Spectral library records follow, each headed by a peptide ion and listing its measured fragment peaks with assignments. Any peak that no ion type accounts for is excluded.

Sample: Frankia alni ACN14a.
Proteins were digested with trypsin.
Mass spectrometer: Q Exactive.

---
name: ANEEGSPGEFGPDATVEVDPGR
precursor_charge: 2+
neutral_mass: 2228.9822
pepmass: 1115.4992
data:
- moz: 329.193
  ab: 100
  label: "y3"
- moz: 1642.770
  ab: 35
  label: "y16"
- moz: 1212.585
  ab: 29
  label: "y12"
- moz: 821.889
  ab: 21
  label: "y16++"
- moz: 1359.654
  ab: 21
  label: "y13"
- moz: 1155.564
  ab: 15
  label: "y11"
- moz: 672.331
  ab: 11
  label: "y6"
- moz: 943.483
  ab: 11
  label: "y9"
- moz: 444.222
  ab: 10
  label: "y4"
- moz: 284.124
  ab: 8
  label: "PGE internal"
- moz: 872.452
  ab: 8
  label: "y8"
- moz: 543.289
  ab: 6
  label: "y5"
- moz: 771.405
  ab: 6
  label: "y7"
- moz: 175.119
  ab: 6
  label: "y1"
- moz: 431.193
  ab: 6
  label: "PGEF internal"
- moz: 1545.720
  ab: 5
  label: "y15"
- moz: 1786.837
  ab: 5
  label: "y18"
- moz: 186.088
  ab: 4
  label: "b2"
- moz: 315.130
  ab: 4
  label: "b3"
- moz: 570.216
  ab: 4
  label: "b6-H2O"
- moz: 588.224
  ab: 4
  label: "b6"
- moz: 298.103
  ab: 4
  label: "b3-NH3"
- moz: 1488.695
  ab: 3
  label: "y14"
- moz: 571.198
  ab: 3
  label: "b6-NH3"
- moz: 812.886
  ab: 3
  label: "y16-H2O++"
- moz: 244.092
  ab: 3
  label: "NE internal"
- moz: 1624.751
  ab: 2
  label: "y16-H2O"
- moz: 853.332
  ab: 2
  label: "b9-H2O"
- moz: 1729.798
  ab: 2
  label: "y17"
- moz: 871.346
  ab: 2
  label: "b9"
- moz: 259.092
  ab: 2
  label: "EE internal"
- moz: 312.163
  ab: 2
  label: "y3-NH3"
- moz: 488.217
  ab: 2
  label: "PGEFG internal"
- moz: 1058.509
  ab: 2
  label: "y10"
- moz: 1018.413
  ab: 2
  label: "b10"
- moz: 373.136
  ab: 2
  label: "NEE internal"
- moz: 865.407
  ab: 2
  label: "y17++"
- moz: 169.061
  ab: 2
  label: "b2-NH3"
- moz: 155.081
  ab: 2
  label: "PG internal"
- moz: 1000.399
  ab: 1
  label: "b10-H2O"
- moz: 427.146
  ab: 1
  label: "b4-NH3"
- moz: 241.082
  ab: 1
  label: "EE-H2O internal"
- moz: 483.185
  ab: 1
  label: "b5-H2O"
- moz: 371.157
  ab: 1
  label: "EGSP internal"
- moz: 316.115
  ab: 1
  label: "EEG internal"
ID confidence: high, 99%

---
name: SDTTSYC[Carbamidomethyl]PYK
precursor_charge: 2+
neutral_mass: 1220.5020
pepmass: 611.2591
data:
- moz: 136.076
  ab: 100
  label: "imm. Y"
- moz: 407.229
  ab: 81
  label: "y3"
- moz: 203.067
  ab: 60
  label: "b2"
- moz: 817.357
  ab: 55
  label: "y6"
- moz: 147.113
  ab: 42
  label: "y1"
- moz: 175.071
  ab: 36
  label: "a2"
- moz: 918.403
  ab: 32
  label: "y7"
- moz: 129.103
  ab: 31
  label: "y1-H2O"
- moz: 567.258
  ab: 26
  label: "y4"
- moz: 130.087
  ab: 24
  label: "y1-NH3"
- moz: 730.326
  ab: 17
  label: "y5"
- moz: 304.115
  ab: 16
  label: "b3"
- moz: 286.104
  ab: 16
  label: "b3-H2O"
- moz: 387.150
  ab: 13
  label: "b4-H2O"
- moz: 310.176
  ab: 12
  label: "y2"
- moz: 133.043
  ab: 10
  label: "imm. C(cam)"
ID confidence: high, 99%

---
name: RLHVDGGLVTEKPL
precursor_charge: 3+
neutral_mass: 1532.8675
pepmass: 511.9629
data:
- moz: 229.155
  ab: 100
  label: "y2"
- moz: 735.391
  ab: 67
  label: "b7"
- moz: 368.199
  ab: 62
  label: "b7++"
- moz: 407.252
  ab: 40
  label: "b3"
- moz: 848.475
  ab: 38
  label: "b8"
- moz: 311.176
  ab: 28
  label: "b5++"
- moz: 820.480
  ab: 23
  label: "a8"
- moz: 587.342
  ab: 20
  label: "y5"
- moz: 359.193
  ab: 17
  label: "b7-H2O++"
- moz: 424.741
  ab: 17
  label: "b8++"
- moz: 621.350
  ab: 16
  label: "b5"
- moz: 357.250
  ab: 14
  label: "y3"
- moz: 339.686
  ab: 13
  label: "b6++"
ID confidence: high, 99%

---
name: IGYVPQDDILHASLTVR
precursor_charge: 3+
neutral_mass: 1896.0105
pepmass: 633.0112
data:
- moz: 136.076
  ab: 100
  label: "imm. Y"
- moz: 732.895
  ab: 85
  label: "y13++"
- moz: 334.176
  ab: 43
  label: "b3"
- moz: 783.448
  ab: 37
  label: "y7"
- moz: 896.532
  ab: 27
  label: "y8"
- moz: 646.390
  ab: 23
  label: "y6"
- moz: 226.119
  ab: 21
  label: "PQ internal"
- moz: 456.172
  ab: 21
  label: "PQDD internal"
- moz: 175.119
  ab: 19
  label: "y1"
- moz: 1239.670
  ab: 17
  label: "y11"
- moz: 575.354
  ab: 14
  label: "y5"
- moz: 341.145
  ab: 10
  label: "PQD internal"
- moz: 675.858
  ab: 10
  label: "y12-NH3++"
- moz: 171.113
  ab: 10
  label: "b2"
- moz: 569.254
  ab: 9
  label: "PQDDI internal"
- moz: 221.093
  ab: 8
  label: "GY internal"
- moz: 684.370
  ab: 7
  label: "y12++"
- moz: 1124.644
  ab: 7
  label: "y10"
- moz: 1464.794
  ab: 7
  label: "y13"
- moz: 682.343
  ab: 7
  label: "PQDDIL internal"
ID confidence: high, 99%

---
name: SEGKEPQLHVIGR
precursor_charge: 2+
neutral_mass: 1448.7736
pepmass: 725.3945
data:
- moz: 919.547
  ab: 100
  label: "y8"
- moz: 186.124
  ab: 34
  label: "GK internal"
- moz: 531.241
  ab: 33
  label: "b5"
- moz: 1048.590
  ab: 25
  label: "y9"
- moz: 617.356
  ab: 17
  label: "y11++"
- moz: 581.352
  ab: 13
  label: "y5"
- moz: 513.230
  ab: 12
  label: "b5-H2O"
- moz: 460.278
  ab: 11
  label: "y8++"
- moz: 232.140
  ab: 11
  label: "y2"
- moz: 345.224
  ab: 9
  label: "y3"
- moz: 217.082
  ab: 8
  label: "b2"
- moz: 402.199
  ab: 8
  label: "b4"
- moz: 444.292
  ab: 7
  label: "y4"
- moz: 315.166
  ab: 7
  label: "EGK internal"
- moz: 694.437
  ab: 7
  label: "y6"
- moz: 297.156
  ab: 6
  label: "EGK-H2O internal"
- moz: 515.792
  ab: 6
  label: "y9-H2O++"
- moz: 189.087
  ab: 5
  label: "a2"
- moz: 716.886
  ab: 4
  label: "precursor-NH3++"
- moz: 1233.701
  ab: 4
  label: "y11"
- moz: 175.119
  ab: 4
  label: "y1"
- moz: 716.393
  ab: 4
  label: "precursor-H2O++"
- moz: 822.503
  ab: 4
  label: "y7"
- moz: 384.188
  ab: 3
  label: "b4-H2O"
- moz: 1218.655
  ab: 3
  label: "b11"
- moz: 503.246
  ab: 3
  label: "a5"
- moz: 1105.560
  ab: 3
  label: "b10"
- moz: 902.521
  ab: 3
  label: "y8-NH3"
- moz: 274.102
  ab: 3
  label: "b3"
- moz: 588.849
  ab: 2
  label: "y10++"
- moz: 1006.493
  ab: 2
  label: "b9"
- moz: 869.435
  ab: 2
  label: "b8"
- moz: 608.351
  ab: 2
  label: "y11-H2O++"
ID confidence: high, 99%